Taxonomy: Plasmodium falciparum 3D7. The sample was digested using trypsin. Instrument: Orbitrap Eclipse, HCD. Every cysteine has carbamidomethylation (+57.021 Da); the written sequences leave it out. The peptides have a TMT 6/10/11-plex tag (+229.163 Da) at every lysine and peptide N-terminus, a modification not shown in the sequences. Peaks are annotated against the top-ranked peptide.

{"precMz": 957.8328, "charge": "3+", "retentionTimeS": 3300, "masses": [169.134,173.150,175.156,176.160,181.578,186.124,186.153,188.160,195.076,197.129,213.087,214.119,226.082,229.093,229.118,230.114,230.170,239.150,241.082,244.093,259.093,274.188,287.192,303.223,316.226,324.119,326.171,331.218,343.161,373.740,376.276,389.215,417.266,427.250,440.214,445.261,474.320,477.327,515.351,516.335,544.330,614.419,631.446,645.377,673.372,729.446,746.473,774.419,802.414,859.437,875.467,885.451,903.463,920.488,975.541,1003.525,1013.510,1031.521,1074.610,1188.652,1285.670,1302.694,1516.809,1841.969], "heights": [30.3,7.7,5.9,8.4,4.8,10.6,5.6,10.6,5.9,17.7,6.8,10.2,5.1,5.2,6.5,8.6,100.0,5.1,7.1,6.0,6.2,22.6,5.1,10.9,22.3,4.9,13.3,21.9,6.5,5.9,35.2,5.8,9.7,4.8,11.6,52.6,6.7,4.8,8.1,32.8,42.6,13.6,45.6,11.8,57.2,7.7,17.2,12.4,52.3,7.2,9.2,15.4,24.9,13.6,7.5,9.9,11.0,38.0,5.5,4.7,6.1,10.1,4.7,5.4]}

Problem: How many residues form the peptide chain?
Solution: Residue count: 21.

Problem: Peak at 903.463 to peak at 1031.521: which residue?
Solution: The two peaks differ by 128.058; this matches glutamine (Q), residue mass 128.059.

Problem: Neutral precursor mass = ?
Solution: 2870.477 Da. Working: subtract the proton mass 1.00728 from the m/z, then multiply by 3.

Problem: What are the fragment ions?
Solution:
376.28: y1 +K
631.45: y3 +VR
316.23: y3++
746.47: y4 +D
373.74: y4++
975.54: y6 +ND
1074.61: y7 +V
1188.65: y8 +N
1302.69: y9 +N
331.22: b1 +T
445.26: b2 +N
544.33: b3 +V
673.37: b4 +E
802.41: b5 +E
903.46: b6 +T
1031.52: b7 +Q
515.35: y2-NH3
614.42: y3-NH3
729.45: y4-NH3
1285.67: y9-NH3
427.25: b2-H2O
885.45: b6-H2O
1013.51: b7-H2O
303.22: a1
417.27: a2
516.34: a3
645.38: a4
774.42: a5
875.47: a6
1003.53: a7
169.13: PV-CO internal
186.12: NV-CO internal
197.13: PV internal
214.12: NV internal
226.08: EN-H2O internal
229.09: NN internal
229.12: VE internal
230.11: TQ internal
241.08: EE-H2O internal
244.09: EN internal
259.09: EE internal
326.17: PVE internal
343.16: NVE internal
440.21: PVEN internal
230.17: cleaved tag

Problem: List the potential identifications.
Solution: TNVEETQPVENVNNVNDDVRK
Certainty: firm

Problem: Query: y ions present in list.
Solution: y1, y3, y4, y6, y7, y8 and y9.

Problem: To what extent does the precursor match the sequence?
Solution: Error -0.3 ppm vs. calculated m/z 957.8331.

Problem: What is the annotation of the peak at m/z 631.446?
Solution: The m/z 631.446 peak is y3, meaning the last 3 residues (VRK), charge 1+.

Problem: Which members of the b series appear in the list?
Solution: b1, b2, b3, b4, b5, b6 and b7.